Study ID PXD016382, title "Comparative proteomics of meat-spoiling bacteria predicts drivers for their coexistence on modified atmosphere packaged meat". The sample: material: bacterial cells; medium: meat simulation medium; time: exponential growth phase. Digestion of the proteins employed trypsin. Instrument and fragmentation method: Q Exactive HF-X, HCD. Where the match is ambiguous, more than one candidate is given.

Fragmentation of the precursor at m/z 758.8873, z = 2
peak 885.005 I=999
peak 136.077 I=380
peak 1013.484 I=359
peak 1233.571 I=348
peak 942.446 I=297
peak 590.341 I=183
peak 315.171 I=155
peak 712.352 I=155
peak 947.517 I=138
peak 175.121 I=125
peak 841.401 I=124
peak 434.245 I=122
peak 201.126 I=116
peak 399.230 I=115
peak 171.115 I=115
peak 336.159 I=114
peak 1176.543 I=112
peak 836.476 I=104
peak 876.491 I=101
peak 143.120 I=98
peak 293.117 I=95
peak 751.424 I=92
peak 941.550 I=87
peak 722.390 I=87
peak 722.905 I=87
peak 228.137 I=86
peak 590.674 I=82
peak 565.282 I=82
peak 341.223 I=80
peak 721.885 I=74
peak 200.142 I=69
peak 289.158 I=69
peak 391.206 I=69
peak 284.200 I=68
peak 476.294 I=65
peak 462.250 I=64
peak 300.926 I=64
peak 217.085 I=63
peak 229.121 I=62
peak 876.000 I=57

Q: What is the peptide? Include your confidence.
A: GLIGYATEFMSATR
Estimated confidence: very high
Close rivals: n/a

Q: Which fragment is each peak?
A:
y1 +R: 175.121
y4 +SAT: 434.245
y5 +M: 565.282
y6 +F: 712.352
y7 +E: 841.401
y8 +T: 942.446
y9 +A: 1013.484
y10 +Y: 1176.543
y11 +G: 1233.571
b2 +GL: 171.115
b3 +I: 284.200
b4 +G: 341.223
a2: 143.120
int YAT: 336.159
immonium Y: 136.077

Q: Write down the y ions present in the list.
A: y1, y4, y5, y6, y7, y8, y9, y10 and y11.

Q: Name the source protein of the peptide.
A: Large ribosomal subunit assembly factor BipA (typA, A0A9Q3SWS9, Leuconostoc gasicomitatum), residues 451 to 464.

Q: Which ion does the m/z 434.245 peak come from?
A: The signal at m/z 434.245 is annotated y4: the last 4 residues (SATR), charge 1+.